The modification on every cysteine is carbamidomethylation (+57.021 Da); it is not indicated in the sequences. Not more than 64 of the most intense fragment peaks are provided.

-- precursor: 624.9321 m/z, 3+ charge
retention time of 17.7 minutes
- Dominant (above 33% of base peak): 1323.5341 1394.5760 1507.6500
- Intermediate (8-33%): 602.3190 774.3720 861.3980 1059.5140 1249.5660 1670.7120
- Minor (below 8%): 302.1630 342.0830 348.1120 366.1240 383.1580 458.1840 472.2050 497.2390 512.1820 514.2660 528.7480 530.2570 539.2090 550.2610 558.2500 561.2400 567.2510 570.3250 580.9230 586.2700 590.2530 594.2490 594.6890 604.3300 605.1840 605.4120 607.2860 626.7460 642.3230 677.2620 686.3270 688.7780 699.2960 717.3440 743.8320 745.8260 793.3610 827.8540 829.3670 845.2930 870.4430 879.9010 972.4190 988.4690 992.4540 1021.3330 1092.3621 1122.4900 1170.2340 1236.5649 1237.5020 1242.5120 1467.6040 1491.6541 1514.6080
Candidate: DSYLASDEMSGDSPDKR, 99%
Mods: none
Calculated monoisotopic mass: 1871.7843 Da
Backbone bonds with an ion: 10 of 16
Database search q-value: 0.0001
Protein: SH3 domain-containing protein (PDIGIT_LOCUS10601, A0A9W4XMK3)
Residues whose order the peaks leave open: D1-S2, S6-D7, S13-R17
Peaks accounted for: 1394.5760 -> y(13), 1507.6500 -> y(14), 1323.5341 -> y(12), 861.3980 -> y(8), 1670.7120 -> y(15), 774.3720 -> y(7), 602.3190 -> y(5), 992.4540 -> y(9), 366.1240 -> b(3), 348.1120 -> b(3)-H2O, 717.3440 -> y(6), 688.7780 -> y(13)-H2O 2+, 745.8260 -> y(14)-NH3 2+, 561.2400 -> y(10) 2+

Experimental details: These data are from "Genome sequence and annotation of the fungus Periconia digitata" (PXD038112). Sample organism: Periconia digitata. The sample: strain: Y3 (CNCM I-4278); material: mycelium. Proteins were cut into peptides with trypsin. Data acquired on timsTOF Pro.